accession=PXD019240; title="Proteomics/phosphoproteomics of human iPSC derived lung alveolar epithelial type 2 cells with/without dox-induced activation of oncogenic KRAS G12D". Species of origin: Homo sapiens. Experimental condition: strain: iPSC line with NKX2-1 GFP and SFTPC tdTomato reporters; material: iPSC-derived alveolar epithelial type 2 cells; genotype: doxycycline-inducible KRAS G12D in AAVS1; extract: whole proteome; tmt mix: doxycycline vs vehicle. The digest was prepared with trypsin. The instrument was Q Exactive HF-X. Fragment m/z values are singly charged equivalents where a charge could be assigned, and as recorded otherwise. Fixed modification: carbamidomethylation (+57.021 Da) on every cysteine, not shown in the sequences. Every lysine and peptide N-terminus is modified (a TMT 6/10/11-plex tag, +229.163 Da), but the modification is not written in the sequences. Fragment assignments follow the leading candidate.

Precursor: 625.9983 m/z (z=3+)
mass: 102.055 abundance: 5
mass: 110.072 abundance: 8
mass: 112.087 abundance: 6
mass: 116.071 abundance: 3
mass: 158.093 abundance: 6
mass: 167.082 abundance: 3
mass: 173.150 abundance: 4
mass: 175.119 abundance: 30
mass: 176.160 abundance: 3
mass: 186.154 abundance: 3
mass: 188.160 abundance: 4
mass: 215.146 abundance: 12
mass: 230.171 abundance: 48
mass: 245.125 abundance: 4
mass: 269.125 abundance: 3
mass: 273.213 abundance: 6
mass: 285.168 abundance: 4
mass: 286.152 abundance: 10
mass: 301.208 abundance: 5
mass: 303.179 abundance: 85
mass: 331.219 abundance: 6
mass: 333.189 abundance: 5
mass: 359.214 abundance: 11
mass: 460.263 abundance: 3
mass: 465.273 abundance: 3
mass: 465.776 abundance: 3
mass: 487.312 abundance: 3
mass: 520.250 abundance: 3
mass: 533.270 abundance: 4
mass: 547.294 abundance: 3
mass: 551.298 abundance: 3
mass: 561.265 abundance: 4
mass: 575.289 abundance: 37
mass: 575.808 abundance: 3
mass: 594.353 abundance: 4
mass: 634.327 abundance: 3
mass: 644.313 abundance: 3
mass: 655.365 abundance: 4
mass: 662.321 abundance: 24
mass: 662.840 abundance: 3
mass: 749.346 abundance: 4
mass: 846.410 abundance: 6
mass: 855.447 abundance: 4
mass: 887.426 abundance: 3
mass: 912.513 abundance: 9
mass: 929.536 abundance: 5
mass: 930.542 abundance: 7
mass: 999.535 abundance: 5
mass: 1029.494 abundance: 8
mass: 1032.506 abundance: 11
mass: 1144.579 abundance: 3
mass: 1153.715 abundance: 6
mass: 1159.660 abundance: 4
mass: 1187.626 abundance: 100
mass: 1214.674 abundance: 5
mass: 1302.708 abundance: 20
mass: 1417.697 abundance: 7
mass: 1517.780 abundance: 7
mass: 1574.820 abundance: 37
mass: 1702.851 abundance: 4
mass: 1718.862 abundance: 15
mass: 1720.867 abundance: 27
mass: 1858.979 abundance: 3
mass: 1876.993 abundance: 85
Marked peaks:
y1 175.119
y2 303.179
y6 929.536
y6^2+ 465.273
y9 1214.674
y12 1517.780
b1 359.214
b2 460.263
b3 575.289
b4 662.321
b6 846.410
y1-NH3 158.093
y2-H2O 285.168
y2-NH3 286.152
y6-NH3 912.513
b4-H2O 644.313
a1 331.219
a3 547.294
a4 634.327
Imm-E 102.055
Imm-R-NH3 112.087
intact tag 230.171
y6^2+ isotope 465.776
Matches:
- ETDSPSTPGKDQR (very strong)
Error: -0.5 ppm
Share of listed intensity explained: 42%
Bond coverage: 8 of 12
Protein match: Retinoic acid-induced protein 1 (RAI1, Q7Z5J4)
Residues: 1130-1142
Taxon: Homo sapiens